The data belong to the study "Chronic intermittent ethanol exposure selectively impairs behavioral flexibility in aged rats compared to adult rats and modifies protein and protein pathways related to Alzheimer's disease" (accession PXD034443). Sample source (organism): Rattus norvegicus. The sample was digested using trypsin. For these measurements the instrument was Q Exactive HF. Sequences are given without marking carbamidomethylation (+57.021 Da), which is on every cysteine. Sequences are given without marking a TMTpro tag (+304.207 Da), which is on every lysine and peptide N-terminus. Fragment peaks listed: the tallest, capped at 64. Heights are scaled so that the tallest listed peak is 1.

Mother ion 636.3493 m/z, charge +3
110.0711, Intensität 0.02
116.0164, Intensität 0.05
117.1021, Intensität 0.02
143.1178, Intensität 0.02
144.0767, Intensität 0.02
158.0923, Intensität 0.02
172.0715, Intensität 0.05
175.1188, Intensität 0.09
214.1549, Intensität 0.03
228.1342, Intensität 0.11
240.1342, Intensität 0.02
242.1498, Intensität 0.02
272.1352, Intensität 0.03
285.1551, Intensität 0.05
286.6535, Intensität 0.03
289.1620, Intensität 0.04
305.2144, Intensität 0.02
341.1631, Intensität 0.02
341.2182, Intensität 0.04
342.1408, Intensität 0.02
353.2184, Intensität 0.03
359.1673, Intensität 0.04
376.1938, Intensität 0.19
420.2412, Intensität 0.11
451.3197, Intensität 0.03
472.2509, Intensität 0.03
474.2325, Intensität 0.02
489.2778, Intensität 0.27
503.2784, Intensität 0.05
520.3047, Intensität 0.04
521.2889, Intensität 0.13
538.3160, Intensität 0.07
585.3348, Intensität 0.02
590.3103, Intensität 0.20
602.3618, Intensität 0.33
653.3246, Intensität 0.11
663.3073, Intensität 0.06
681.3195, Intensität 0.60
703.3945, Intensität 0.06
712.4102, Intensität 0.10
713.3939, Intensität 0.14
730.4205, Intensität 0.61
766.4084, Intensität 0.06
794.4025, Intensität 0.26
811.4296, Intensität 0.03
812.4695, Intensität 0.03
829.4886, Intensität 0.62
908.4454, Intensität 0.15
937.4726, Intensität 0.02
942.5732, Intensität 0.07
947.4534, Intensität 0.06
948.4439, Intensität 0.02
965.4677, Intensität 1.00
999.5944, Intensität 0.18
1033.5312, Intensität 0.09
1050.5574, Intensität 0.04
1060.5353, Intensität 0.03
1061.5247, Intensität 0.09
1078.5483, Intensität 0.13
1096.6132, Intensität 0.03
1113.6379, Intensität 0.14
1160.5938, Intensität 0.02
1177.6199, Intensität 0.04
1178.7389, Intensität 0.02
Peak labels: [(144.0767, "internal NG-CO"), (158.0923, "y_1-NH3"), (172.0715, "internal NG"), (175.1188, "y_1"), (214.1549, "internal QL-CO"), (228.1342, "internal LN"), (242.1498, "internal QL"), (272.1352, "y_2-NH3"), (285.1551, "internal LNG"), (289.1620, "y_2"), (305.2144, "intact tag"), (341.2182, "internal LVQ"), (359.1673, "y_3-NH3"), (376.1938, "y_3"), (420.2412, "b_1"), (472.2509, "y_4-NH3"), (489.2778, "y_4"), (503.2784, "b_2-H2O"), (521.2889, "b_2"), (585.3348, "y_5-NH3"), (602.3618, "y_5"), (653.3246, "a_3"), (663.3073, "b_3-H2O"), (681.3195, "b_3"), (712.4102, "y_6-H2O"), (713.3939, "y_6-NH3"), (730.4205, "y_6"), (766.4084, "a_4"), (794.4025, "b_4"), (812.4695, "y_7-NH3"), (829.4886, "y_7"), (908.4454, "b_5"), (937.4726, "a_6"), (942.5732, "y_8"), (947.4534, "b_6-H2O"), (948.4439, "b_6-NH3"), (965.4677, "b_6"), (999.5944, "y_9"), (1050.5574, "a_7"), (1060.5353, "b_7-H2O"), (1061.5247, "b_7-NH3"), (1078.5483, "b_7"), (1096.6132, "y_10-NH3"), (1113.6379, "y_10"), (1160.5938, "b_8-NH3"), (1177.6199, "b_8")]
Peptide candidates:
#1 DTCLNGLVQLLSNR (99%)
Mods: only the fixed ones
Chemical formula: C74[13C]7H140N22[15N]2O26S
Calculated monoisotopic mass: 1906.0267 Da
Precursor error: -0.3 ppm
Bond coverage: 13 of 13
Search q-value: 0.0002
Protein match: AP-3 complex subunit beta (Ap3b2, A0ABK0LE23)
Protein's organism: Rattus norvegicus
Observed mass: 1906.026 Da
Order not shown by the fragments: none